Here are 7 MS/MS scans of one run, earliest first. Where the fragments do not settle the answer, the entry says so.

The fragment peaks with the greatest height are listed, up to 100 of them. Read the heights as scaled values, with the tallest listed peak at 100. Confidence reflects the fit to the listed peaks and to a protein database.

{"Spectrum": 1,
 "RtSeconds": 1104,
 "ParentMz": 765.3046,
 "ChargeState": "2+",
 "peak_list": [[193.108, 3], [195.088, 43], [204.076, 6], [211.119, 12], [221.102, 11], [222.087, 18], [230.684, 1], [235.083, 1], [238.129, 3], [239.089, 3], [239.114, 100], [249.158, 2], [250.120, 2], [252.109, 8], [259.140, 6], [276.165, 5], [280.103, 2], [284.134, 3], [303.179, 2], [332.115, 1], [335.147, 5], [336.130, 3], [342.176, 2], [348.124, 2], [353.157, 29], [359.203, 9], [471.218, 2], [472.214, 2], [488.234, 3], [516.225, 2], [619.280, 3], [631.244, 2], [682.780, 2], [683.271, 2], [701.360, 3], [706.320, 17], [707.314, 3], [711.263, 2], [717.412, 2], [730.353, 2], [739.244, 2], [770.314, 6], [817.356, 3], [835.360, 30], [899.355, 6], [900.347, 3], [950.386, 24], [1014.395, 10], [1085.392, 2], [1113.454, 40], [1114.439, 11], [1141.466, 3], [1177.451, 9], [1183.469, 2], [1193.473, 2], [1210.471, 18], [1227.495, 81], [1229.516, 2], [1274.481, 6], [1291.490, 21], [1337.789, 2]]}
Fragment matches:
- 276.17: y(2) +TR
- 770.31: y(6)
- 899.36: y(7) +E
- 1014.40: y(8) +D
- 1177.45: y(9) +Y
- 1291.49: y(10) +N
- 239.11: b(2) +TH
- 353.16: b(3) +N
- 516.23: b(4) +Y
- 631.24: b(5) +D
- 259.14: y(2)-NH3
- 706.32: y(6)-CH4SO
- 835.36: y(7)-CH4SO
- 950.39: y(8)-CH4SO
- 1113.45: y(9)-CH4SO
- 1227.50: y(10)-CH4SO
- 1274.48: y(10)-NH3
- 221.10: b(2)-H2O
- 335.15: b(3)-H2O
- 336.13: b(3)-NH3
- 211.12: a(2)
First choice: THNYDESM(+15.99)EMTR (0.65) or THNYDESMEM(+15.99)TR (0.35)
The fragments leave the site open.
Measured neutral mass: 1528.595 Da

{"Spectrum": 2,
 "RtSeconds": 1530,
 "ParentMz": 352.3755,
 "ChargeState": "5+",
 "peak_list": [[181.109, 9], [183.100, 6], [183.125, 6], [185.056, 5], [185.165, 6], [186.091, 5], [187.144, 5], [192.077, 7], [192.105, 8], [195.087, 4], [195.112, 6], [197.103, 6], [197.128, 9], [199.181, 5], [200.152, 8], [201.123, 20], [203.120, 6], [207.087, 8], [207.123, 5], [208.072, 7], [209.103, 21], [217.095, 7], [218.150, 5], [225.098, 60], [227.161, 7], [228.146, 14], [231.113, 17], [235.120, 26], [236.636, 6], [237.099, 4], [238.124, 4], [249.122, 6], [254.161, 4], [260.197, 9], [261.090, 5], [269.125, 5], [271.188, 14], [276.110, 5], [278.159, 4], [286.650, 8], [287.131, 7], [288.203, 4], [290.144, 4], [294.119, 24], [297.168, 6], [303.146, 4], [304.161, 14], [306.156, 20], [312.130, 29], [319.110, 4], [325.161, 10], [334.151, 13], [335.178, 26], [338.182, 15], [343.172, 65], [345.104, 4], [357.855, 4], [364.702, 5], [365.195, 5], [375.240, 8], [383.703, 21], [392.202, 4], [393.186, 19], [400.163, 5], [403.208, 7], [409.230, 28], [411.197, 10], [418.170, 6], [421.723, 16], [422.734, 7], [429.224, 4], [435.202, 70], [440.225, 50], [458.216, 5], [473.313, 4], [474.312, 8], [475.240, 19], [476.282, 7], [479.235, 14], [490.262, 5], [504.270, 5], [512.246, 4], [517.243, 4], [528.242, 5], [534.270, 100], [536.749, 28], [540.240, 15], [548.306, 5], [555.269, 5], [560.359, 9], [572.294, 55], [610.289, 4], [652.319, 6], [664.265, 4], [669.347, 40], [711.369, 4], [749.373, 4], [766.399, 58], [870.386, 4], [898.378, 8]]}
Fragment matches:
- 338.18: y(2) +YR
- 475.24: y(3) +H
- 238.12: y(3)++
- 572.29: y(4) +P
- 286.65: y(4)++
- 669.35: y(5) +P
- 335.18: y(5)++
- 766.40: y(6) +P
- 383.70: y(6)++
- 357.86: y(9)+++ +PAH
- 225.10: b(2) +SH
- 312.13: b(3) +S
- 411.20: b(4) +V
- 540.24: b(5) +E
- 458.22: y(3)-NH3
- 555.27: y(4)-NH3
- 652.32: y(5)-NH3
- 749.37: y(6)-NH3
- 479.24: y(8)-NH3++
- 207.09: b(2)-H2O
- 294.12: b(3)-H2O
- 393.19: b(4)-H2O
- 197.10: a(2)
- 512.25: a(5)
- 306.16: internal-PAH
- 403.21: internal-PAHP
- 429.22: internal-HPPP
First choice: SHSVEFPAHPPPHYR (0.99)
Chemical formula: C81H112N24O21
Mass error: -1.3 ppm
Measured neutral mass: 1756.841 Da

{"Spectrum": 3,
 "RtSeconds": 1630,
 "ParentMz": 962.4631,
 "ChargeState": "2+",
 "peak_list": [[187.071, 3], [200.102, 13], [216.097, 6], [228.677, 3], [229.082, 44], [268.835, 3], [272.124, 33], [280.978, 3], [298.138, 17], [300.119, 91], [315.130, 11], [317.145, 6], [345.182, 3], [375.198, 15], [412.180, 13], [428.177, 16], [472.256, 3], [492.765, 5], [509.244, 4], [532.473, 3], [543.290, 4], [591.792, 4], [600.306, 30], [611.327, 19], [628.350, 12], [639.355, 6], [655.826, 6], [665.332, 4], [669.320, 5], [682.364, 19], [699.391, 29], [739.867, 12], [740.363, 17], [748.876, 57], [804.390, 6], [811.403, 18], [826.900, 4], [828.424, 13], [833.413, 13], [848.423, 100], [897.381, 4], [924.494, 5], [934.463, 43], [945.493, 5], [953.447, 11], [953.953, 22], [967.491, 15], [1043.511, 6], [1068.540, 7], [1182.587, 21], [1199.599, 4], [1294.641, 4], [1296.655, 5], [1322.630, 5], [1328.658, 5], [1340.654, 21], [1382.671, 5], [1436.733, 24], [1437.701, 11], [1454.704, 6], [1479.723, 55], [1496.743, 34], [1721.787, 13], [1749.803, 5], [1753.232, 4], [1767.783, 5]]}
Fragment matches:
- 375.20: y(3) +AER
- 628.35: y(5) +PR
- 699.39: y(6) +A
- 828.42: y(7) +E
- 492.77: y(9)++ +GV
- 543.29: y(10)++ +T
- 600.31: y(11)++ +N
- 1328.66: y(12) +E
- 1496.74: y(14) +PA
- 748.88: y(14)++
- 848.42: y(16)++ +AQ
- 229.08: b(2) +(+42.01)-AD
- 300.12: b(3) +A
- 428.18: b(4) +Q
- 1749.80: b(17)
- 611.33: y(5)-NH3
- 682.36: y(6)-NH3
- 811.40: y(7)-NH3
- 967.49: y(9)-NH3
- 1068.54: y(10)-NH3
- 1182.59: y(11)-NH3
- 591.79: y(11)-NH3++
- 655.83: y(12)-H2O++
- 1382.67: y(13)-NH3
- 1479.72: y(14)-NH3
- 739.87: y(14)-H2O++
- 740.36: y(14)-NH3++
- 804.39: y(15)-NH3++
- 272.12: a(3)
- 953.45: precursor-H2O++
- 953.95: precursor-NH3++
- 187.07: internal-DA
- 200.10: internal-AQ
- 216.10: internal-NT
- 298.14: internal-PAE
- 315.13: internal-DAQ
- 412.18: internal-DAQP
First choice: (+42.01)-ADAQPAENTGVEAPRAER (0.99)
Chemical formula: C78H126N26O31
Mass error: +1.8 ppm
Measured neutral mass: 1922.912 Da

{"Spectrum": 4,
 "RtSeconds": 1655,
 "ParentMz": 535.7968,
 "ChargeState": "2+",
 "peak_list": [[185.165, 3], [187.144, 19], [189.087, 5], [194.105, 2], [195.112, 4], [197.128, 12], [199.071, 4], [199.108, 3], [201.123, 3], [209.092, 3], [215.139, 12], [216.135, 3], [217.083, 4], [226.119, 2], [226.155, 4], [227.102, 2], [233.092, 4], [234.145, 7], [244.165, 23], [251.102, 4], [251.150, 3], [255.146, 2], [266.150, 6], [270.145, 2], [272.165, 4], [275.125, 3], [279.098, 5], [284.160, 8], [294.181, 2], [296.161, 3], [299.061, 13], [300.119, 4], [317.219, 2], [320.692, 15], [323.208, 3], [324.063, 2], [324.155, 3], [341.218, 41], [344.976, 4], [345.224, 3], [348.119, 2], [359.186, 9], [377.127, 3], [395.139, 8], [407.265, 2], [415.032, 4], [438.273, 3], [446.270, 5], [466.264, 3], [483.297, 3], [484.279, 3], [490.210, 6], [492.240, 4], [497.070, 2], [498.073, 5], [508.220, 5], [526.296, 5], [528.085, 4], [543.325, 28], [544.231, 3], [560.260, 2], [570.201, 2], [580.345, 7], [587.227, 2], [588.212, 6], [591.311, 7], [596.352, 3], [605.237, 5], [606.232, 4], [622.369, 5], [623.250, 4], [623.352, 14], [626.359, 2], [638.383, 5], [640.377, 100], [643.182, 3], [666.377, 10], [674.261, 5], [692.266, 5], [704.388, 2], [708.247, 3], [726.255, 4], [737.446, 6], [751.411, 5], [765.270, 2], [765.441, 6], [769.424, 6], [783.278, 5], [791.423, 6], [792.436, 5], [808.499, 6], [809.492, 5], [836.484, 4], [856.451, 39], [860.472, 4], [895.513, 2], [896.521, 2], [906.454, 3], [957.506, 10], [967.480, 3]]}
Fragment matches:
- 345.22: y(3) +GIR
- 446.27: y(4) +T
- 543.33: y(5) +P
- 272.17: y(5)++
- 640.38: y(6) +P
- 320.69: y(6)++
- 769.42: y(7) +E
- 856.45: y(8) +S
- 957.51: y(9) +T
- 215.14: b(2) +LT
- 526.30: y(5)-NH3
- 622.37: y(6)-H2O
- 623.35: y(6)-NH3
- 751.41: y(7)-H2O
- 197.13: b(2)-H2O
- 284.16: b(3)-H2O
- 187.14: a(2)
- 189.09: internal-TS
- 195.11: internal-PP
- 199.07: internal-SE-H2O
- 199.11: internal-PT
- 209.09: internal-EP-H2O
- 217.08: internal-SE
- 227.10: internal-EP
- 296.16: internal-PPT
- 324.16: internal-EPP
- 466.26: internal-PPTGI
First choice: LTSEPPTGIR (0.99)
Chemical formula: C46H79N13O16
Mass error: +2.1 ppm
Measured neutral mass: 1069.579 Da

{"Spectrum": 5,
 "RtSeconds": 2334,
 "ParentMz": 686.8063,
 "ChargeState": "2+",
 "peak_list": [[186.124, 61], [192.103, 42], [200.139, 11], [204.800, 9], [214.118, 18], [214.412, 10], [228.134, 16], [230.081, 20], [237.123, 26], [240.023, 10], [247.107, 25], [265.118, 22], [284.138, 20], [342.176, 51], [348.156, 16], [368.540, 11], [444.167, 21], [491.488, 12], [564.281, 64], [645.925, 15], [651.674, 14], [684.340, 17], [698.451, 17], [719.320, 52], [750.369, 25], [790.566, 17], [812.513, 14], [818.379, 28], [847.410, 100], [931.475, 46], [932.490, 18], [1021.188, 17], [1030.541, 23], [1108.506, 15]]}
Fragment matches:
- 564.28: y(5)
- 750.37: y(6) +W
- 847.41: y(7) +P
- 1108.51: y(9) +TC(+57.02)
- 265.12: b(2) +YT
- 247.11: b(2)-H2O
- 348.16: b(3)-H2O
- 237.12: a(2)
- 444.17: internal-C(+57.02)PW
First choice: YTTC(+57.02)PWC(+57.02)GTVK (0.90)
Chemical formula: C60H89N15O18S2
Mass error: +2.1 ppm
Measured neutral mass: 1371.598 Da

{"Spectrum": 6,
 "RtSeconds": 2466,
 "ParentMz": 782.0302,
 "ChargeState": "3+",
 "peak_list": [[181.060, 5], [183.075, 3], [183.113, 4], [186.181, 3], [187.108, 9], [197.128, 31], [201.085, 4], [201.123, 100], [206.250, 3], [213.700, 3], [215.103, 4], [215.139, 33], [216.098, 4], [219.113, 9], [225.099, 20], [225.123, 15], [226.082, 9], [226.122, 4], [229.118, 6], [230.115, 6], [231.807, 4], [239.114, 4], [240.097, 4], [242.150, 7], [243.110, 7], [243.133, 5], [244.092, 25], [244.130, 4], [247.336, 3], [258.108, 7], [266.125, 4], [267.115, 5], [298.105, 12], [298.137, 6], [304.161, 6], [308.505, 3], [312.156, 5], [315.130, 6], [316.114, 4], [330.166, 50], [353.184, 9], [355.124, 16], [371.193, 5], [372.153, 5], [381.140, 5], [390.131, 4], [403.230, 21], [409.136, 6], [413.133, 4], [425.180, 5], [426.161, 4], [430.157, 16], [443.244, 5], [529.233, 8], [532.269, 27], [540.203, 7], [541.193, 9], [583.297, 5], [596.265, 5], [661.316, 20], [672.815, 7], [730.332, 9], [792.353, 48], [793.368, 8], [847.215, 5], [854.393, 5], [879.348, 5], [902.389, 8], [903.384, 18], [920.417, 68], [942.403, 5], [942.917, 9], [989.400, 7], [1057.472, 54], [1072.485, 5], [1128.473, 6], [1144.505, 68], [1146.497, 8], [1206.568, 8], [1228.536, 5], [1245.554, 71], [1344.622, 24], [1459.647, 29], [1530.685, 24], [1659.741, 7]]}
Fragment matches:
- 304.16: y(2) +ER
- 403.23: y(3) +V
- 532.27: y(4) +E
- 661.32: y(5) +E
- 792.35: y(6) +M
- 920.42: y(7) +Q
- 1057.47: y(8) +H
- 1144.51: y(9) +S
- 1245.55: y(10) +T
- 1344.62: y(11) +V
- 672.82: y(11)++
- 1459.65: y(12) +D
- 730.33: y(12)++
- 1530.69: y(13) +A
- 1659.74: y(14) +E
- 1072.49: y(18)++
- 201.12: b(2) +TV
- 330.17: b(3) +E
- 903.38: y(7)-NH3
- 1228.54: y(10)-NH3
- 183.11: b(2)-H2O
- 312.16: b(3)-H2O
- 183.08: internal-EA-H2O
- 187.11: internal-DV-CO
- 201.09: internal-EA
- 215.10: internal-DV
- 215.14: internal-EL-CO
- 216.10: internal-NE-CO
- 225.10: internal-SH
- 225.12: internal-EL-H2O
- 226.08: internal-NE-H2O
- 229.12: internal-VE
- 242.15: internal-LQ
- 243.11: internal-QN
- 243.13: internal-EL
- 244.09: internal-NE
- 266.13: internal-HQ
- 298.11: internal-EAD-H2O
- 315.13: internal-NEA
- 316.11: internal-EAD
- 353.18: internal-ELQ-H2O
- 371.19: internal-ELQ
- 372.15: internal-QNE
- 390.13: internal-MEE
- 430.16: internal-NEAD
First choice: TVELQNEADVTSHQMEEVER (0.99)
Chemical formula: C95H154N28O39S
Mass error: +1.7 ppm
Measured neutral mass: 2343.069 Da

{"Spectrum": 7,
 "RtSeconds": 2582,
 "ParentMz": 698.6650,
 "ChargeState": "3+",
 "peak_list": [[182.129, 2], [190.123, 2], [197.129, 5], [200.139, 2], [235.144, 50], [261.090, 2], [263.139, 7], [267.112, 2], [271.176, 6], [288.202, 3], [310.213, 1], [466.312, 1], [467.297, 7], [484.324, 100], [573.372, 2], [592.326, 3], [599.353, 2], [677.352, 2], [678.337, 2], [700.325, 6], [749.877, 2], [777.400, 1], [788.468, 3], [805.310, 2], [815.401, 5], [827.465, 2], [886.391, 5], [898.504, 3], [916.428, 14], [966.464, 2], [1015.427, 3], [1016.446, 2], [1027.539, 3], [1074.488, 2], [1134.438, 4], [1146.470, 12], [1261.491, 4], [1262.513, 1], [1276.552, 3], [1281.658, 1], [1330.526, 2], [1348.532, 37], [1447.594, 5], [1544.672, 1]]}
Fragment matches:
- 288.20: y(2) +LR
- 484.32: y(4) +PV
- 599.35: y(5) +D
- 827.47: y(7) +EV
- 898.50: y(8) +A
- 1027.54: y(9) +E
- 592.33: y(10)++ +R
- 749.88: y(13)++ +EAD
- 815.40: y(14)++ +M
- 916.43: y(16)++ +SD
- 263.14: b(2) +YV
- 271.18: y(2)-NH3
- 466.31: y(4)-H2O
- 467.30: y(4)-NH3
- 1281.66: y(11)-NH3
- 235.14: a(2)
- 197.13: internal-PV
- 261.09: internal-ME
- 310.21: internal-PVL
First choice: YVSDMEADREAEVDPVLR (0.99)
Chemical formula: C88H140N24O33S
Mass error: -0.2 ppm
Measured neutral mass: 2092.973 Da

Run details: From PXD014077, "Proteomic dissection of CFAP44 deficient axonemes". The sample comes from Leishmania mexicana MHOM/GT/2001/U1103. Cleaved with trypsin. Precursors were fragmented using HCD; instrument: Q Exactive.